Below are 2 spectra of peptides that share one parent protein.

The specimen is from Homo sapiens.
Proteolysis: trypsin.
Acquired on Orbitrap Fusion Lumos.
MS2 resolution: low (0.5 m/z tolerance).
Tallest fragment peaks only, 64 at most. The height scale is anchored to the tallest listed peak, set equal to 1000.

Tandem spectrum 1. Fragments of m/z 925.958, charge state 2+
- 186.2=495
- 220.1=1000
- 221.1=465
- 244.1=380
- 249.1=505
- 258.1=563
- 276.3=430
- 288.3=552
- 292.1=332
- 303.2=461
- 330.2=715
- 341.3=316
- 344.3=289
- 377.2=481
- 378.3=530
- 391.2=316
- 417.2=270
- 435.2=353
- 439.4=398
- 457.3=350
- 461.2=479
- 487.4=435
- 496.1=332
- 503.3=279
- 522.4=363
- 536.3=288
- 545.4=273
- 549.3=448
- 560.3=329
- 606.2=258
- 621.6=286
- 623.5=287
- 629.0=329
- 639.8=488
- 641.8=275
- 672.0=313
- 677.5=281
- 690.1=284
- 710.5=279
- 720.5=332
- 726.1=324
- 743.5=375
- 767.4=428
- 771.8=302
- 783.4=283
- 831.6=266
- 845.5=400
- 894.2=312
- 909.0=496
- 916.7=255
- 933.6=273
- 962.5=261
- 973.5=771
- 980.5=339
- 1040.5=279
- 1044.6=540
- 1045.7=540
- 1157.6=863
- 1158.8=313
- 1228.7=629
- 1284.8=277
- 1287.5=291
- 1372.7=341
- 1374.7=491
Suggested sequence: KSVSTSSPAGAAIASTSGASN
Chance of being right: 0.99
Marked peaks: y2 220.1, y5-H2O 417.2, y5 435.2, b5 503.3, y6 536.3, y7 623.5, b7 677.5, b9 845.5, b11 973.5, b12 1044.6, b13 1157.6, b13 iso1 1158.8, b14 1228.7

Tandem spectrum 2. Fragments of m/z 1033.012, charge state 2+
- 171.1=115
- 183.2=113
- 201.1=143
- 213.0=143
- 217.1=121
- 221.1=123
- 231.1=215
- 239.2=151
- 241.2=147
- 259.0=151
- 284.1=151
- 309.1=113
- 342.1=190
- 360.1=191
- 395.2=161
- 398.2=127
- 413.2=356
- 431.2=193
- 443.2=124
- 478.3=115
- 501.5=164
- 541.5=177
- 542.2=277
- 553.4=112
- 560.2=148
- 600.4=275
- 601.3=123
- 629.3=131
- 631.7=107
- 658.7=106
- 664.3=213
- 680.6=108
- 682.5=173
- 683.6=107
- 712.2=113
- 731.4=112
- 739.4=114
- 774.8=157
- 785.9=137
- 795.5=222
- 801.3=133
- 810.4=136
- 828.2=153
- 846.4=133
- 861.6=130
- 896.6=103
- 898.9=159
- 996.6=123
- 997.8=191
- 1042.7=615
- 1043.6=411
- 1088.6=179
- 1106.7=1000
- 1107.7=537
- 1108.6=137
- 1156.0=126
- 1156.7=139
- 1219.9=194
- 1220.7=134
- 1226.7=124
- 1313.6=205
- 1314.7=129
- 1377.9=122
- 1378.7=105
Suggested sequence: EATEEQSALPTLMSVM(ox)LAK
Chance of being right: 0.98
Marked peaks: b2-H2O 183.2, b2 201.1, b3-H2O 284.1, b4-H2O 413.2, b4 431.2, y4 478.3, b5-H2O 542.2, b5 560.2, y6 664.3, y7 795.5, b8 846.4, y10 1106.7, y10 iso1 1107.7, y11 1219.9, y13 1377.9, y13 iso1 1378.7

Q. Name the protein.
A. Serine/threonine-protein kinase tousled-like 2 (TLK2, Q86UE8).

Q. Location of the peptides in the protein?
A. EATEEQSALPTLMSVMLAK (138-156), KSVSTSSPAGAAIASTSGASN (747-767).

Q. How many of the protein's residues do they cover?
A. 40 of 772 residues covered (5%).